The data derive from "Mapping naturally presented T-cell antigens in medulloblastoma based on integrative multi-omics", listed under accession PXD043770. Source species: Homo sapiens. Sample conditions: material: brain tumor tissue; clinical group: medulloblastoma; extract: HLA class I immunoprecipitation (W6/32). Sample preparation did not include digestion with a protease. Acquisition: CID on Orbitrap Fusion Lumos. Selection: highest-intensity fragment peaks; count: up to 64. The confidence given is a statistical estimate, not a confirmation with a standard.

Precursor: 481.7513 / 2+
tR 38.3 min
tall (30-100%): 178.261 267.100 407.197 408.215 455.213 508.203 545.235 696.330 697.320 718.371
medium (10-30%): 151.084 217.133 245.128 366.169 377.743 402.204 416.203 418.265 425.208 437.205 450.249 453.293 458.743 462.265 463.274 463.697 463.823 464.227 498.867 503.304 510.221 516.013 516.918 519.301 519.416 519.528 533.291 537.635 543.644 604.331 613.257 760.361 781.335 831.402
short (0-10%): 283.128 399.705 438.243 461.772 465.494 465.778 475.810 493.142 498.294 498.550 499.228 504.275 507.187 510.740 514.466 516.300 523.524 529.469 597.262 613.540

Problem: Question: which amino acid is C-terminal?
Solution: Leucine or isoleucine [L/I].

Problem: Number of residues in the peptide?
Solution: The peptide is 9 residues long.

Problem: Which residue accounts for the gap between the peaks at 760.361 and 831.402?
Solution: The match is alanine (A): gap 71.041, residue mass 71.037.

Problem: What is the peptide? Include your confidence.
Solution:
1. FPNADSKAL | near certain

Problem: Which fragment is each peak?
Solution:
a2	217.13
b2	245.13
y8-NH3^2+	399.71
b8-H2O^2+	407.20
y8^2+	408.22
b8^2+	416.20
y4	418.27
y5	533.29
b5	545.24
y6	604.33
y7	718.37
b7	760.36
b8	831.40

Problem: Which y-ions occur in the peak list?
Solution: y4, y5, y6, y7 and y8.

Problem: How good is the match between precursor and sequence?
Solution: m/z calculated: 481.7507. Resulting error: +1.2 ppm.

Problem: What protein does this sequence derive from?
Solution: Mitogen-activated protein kinase 1 (MAPK1, P28482), residues 279 to 287.

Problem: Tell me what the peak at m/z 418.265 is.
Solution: The signal at m/z 418.265 is annotated y4: the last 4 residues (SKAL), charge 1+.